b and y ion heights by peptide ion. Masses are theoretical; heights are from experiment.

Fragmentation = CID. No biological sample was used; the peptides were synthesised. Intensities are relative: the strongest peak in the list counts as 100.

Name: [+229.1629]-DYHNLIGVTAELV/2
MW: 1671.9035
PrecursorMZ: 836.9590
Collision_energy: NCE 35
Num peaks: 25
345.197 8 b1
431.250 1 y4
493.269 6 b6^2
508.260 1 b2
521.780 14 b7^2
532.298 2 y5
571.314 19 b8^2
621.838 10 b9^2
631.366 1 y6
645.319 5 b3
657.356 11 b10^2
688.388 3 y7
721.878 100 b11^2
759.362 3 b4
778.420 47 b12^2
801.472 2 y8
872.446 5 b5
914.556 1 y9
985.530 15 b6
1042.552 1 b7
1141.620 16 b8
1242.668 1 b9
1313.705 1 b10
1328.721 5 y12
1442.748 3 b11

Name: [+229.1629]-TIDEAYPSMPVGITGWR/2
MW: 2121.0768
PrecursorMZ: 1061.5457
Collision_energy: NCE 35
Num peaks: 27
331.218 6 b1
418.220 1 y3
444.302 5 b2
519.267 5 y4
559.329 50 b3
688.371 27 b4
689.373 10 y6
759.409 39 b5
788.441 1 y7
885.494 26 y8
922.472 66 b6
1016.535 6 y9
1019.525 5 b7
1103.567 4 y10
1106.557 6 b8
1200.619 100 y11
1237.597 13 b9
1334.650 1 b10
1363.683 25 y12
1433.718 3 b11
1434.720 20 y13
1490.740 2 b12
1563.762 37 y14
1603.824 3 b13
1678.789 9 y15
1791.873 5 y16
1947.972 2 b16

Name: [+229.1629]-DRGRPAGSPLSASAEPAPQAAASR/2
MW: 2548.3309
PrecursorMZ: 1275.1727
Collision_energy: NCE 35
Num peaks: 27
475.262 1 y5
501.298 2 b2
776.923 1 b14^2
841.445 1 b15^2
868.464 33 y9
869.940 8 y19^2
939.532 8 b7
997.506 4 y10
1025.027 13 y22^2
1026.564 2 b8
1038.045 2 b19^2
1073.564 2 b20^2
1103.078 90 y23^2
1123.617 1 b9
1144.601 9 b22^2
1155.575 4 y12
1188.117 100 b23^2
1226.612 28 y13
1236.701 40 b10
1394.770 4 b12
1523.781 4 y16
1552.839 3 b14
1610.813 1 y17
1667.835 1 y18
1681.882 14 b15
1835.925 5 y20
1849.972 2 b17

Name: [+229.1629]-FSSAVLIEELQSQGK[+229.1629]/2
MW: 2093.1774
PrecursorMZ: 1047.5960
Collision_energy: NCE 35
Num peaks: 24
376.276 4 y1
622.340 81 b4
630.854 2 y9^2
648.388 49 y4
721.408 95 b5
776.446 23 y5
834.492 100 b6
889.530 40 y6
947.576 55 b7
1018.573 27 y7
1076.619 43 b8
1147.616 89 y8
1205.661 47 b9
1260.700 69 y9
1318.746 27 b10
1373.784 74 y10
1446.804 24 b11
1472.852 28 y11
1533.836 7 b12
1543.889 11 y12
1630.921 11 y13
1661.895 6 b13
1717.953 16 y14
1718.916 16 b14

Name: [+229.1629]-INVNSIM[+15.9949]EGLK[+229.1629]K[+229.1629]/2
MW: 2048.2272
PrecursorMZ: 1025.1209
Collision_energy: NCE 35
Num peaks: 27
343.254 5 b1
376.276 57 y1
457.297 22 b2
556.366 22 b3
646.904 14 y7^2
670.409 43 b4
690.420 3 y8^2
733.534 62 y2
747.442 3 y9^2
757.441 22 b5
796.976 5 y10^2
837.487 41 b11^2
846.618 9 y3
853.997 95 y11^2
870.525 86 b6
903.639 100 y4
1017.560 3 b7
1032.682 7 y5
1146.603 48 b8
1179.717 21 y6
1203.624 3 b9
1292.801 21 y7
1316.708 16 b10
1379.833 12 y8
1493.876 28 y9
1673.966 26 b11
1706.988 28 y11